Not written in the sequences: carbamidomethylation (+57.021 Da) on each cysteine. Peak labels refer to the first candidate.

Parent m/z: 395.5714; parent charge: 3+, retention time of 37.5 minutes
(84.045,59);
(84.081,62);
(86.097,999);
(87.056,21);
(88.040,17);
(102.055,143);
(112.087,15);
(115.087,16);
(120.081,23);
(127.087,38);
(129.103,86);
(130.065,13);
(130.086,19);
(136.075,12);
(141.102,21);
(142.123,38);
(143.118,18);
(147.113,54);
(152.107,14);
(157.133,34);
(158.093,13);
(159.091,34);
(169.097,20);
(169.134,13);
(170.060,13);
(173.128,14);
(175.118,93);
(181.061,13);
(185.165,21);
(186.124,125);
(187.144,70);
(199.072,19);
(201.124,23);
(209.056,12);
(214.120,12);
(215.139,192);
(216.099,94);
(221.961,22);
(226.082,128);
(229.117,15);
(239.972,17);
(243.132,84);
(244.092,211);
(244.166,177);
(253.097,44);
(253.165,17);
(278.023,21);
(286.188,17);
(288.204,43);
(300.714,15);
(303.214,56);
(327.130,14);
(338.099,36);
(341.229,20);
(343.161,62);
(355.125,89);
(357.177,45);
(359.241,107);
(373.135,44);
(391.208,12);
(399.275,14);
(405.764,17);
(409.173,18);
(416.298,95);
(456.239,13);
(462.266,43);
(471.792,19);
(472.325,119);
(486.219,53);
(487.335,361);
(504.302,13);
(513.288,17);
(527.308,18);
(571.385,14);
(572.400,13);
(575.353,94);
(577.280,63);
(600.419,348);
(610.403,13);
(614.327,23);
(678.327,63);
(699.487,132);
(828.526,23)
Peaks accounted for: y1 = 147.113 | y2 = 303.214 | y3 = 416.298 | y4 = 487.335 | y5 = 600.419 | y5++ = 300.714 | y6 = 699.487 | y7 = 828.526 | y8++ = 471.792 | b2 = 243.132 | b3 = 357.177 | b4 = 486.219 | y1-H2O = 129.103 | y1-NH3 = 130.086 | y2-NH3 = 286.188 | y3-NH3 = 399.275 | y7-H2O++ = 405.764 | y9-H2O++ = 527.308 | a2 = 215.139 | internal-EV-CO = 201.124 | internal-EN-CO = 216.099 | internal-EN-H2O = 226.082 | internal-EV = 229.117 | internal-EN = 244.092 | internal-AIR = 341.229 | internal-NEV = 343.161 | internal-ENE-H2O = 355.125 | internal-ENE = 373.135 | imm E-H2O = 84.045 | imm K-NH3 = 84.081 | imm L/I = 86.097 | imm N = 87.056 | imm E = 102.055 | imm R-NH3 = 112.087
Putative peptide: LENEVLAIRK
Confidence: 99%
Modifications: none; Calculated mass: 1183.6925 Da; Mass error: -0.1 ppm; Share of listed intensity explained: 68%; Species: Dreissena polymorpha; Order not fixed by the main ion series: L1-E2

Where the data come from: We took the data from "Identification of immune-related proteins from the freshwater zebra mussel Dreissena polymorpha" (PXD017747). Origin (species): Dreissena polymorpha. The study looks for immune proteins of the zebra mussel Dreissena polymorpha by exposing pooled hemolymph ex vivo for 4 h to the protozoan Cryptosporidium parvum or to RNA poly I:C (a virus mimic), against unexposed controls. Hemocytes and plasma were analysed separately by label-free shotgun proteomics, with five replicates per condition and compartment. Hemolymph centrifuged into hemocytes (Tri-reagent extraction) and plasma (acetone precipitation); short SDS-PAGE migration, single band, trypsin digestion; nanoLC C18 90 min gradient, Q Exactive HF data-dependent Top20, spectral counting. Digestion was done with trypsin. The mass spectrometer used for acquisition was Q Exactive HF.